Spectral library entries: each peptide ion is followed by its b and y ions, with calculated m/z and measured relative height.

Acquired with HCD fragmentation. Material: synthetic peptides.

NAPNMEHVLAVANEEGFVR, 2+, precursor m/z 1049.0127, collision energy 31
175.12; 10 <y1>
186.09; 3 <b2>
283.14; 3 <b3>
478.28; 11 <y4>
528.22; 3 <b5>
607.32; 6 <y5>
657.27; 3 <b6>
720.88; 6 <y13 2+>
736.36; 2 <y6>
794.33; 20 <b7>
850.41; 10 <y7>
850.92; 3 <y15 2+>
893.39; 28 <b8>
921.44; 38 <y8>
956.47; 100 <y17 2+>
991.99; 9 <y18 2+>
1006.48; 15 <b9>
1020.51; 28 <y9>
1077.51; 11 <b10>
1091.55; 37 <y10>
1176.58; 8 <b11>
1204.63; 57 <y11>
1303.70; 24 <y12>
1440.76; 20 <y13>
1569.80; 6 <y14>

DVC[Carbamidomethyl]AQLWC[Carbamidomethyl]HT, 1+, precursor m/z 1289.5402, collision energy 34
215.10; 12 <b2>
257.12; 100 <y2>
375.13; 72 <b3>
417.16; 83 <y3>
446.17; 55 <b4>
574.23; 62 <b5>
603.23; 61 <y4>
687.31; 70 <b6>
716.32; 32 <y5>
844.38; 6 <y6>
873.39; 24 <b7>
915.41; 8 <y7>
1033.42; 13 <b8>
1075.44; 6 <y8>
1170.48; 7 <b9>
1174.51; 3 <y9>

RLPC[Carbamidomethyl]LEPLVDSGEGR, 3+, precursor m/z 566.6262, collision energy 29
175.12; 3 <y1>
232.14; 8 <y2>
264.14; 6 <b4 2+>
270.19; 7 <b2>
320.68; 4 <b5 2+>
360.17; 1 <y7 2+>
361.18; 2 <y3>
367.25; 1 <b3>
385.20; 16 <b6 2+>
418.20; 8 <y4>
433.73; 14 <b7 2+>
465.24; 53 <y9 2+>
490.27; 3 <b8 2+>
505.24; 35 <y5>
527.28; 34 <b4>
539.81; 4 <b9 2+>
620.26; 67 <y6>
640.36; 34 <b5>
719.33; 53 <y7>
769.40; 100 <b6>
771.39; 4 <y14 2+>
832.42; 13 <y8>
929.47; 65 <y9>
979.54; 26 <b8>
1058.51; 3 <y10>
1078.61; 2 <b9>

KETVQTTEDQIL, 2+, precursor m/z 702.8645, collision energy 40
132.10; 60 <y1>
245.19; 83 <y2>
258.14; 76 <b2>
344.19; 5 <b6 2+>
359.19; 59 <b3>
458.26; 100 <b4>
586.32; 93 <b5>
687.37; 67 <b6>
788.41; 47 <b7>
917.46; 54 <b8>
1032.48; 99 <b9>
1160.54; 45 <b10>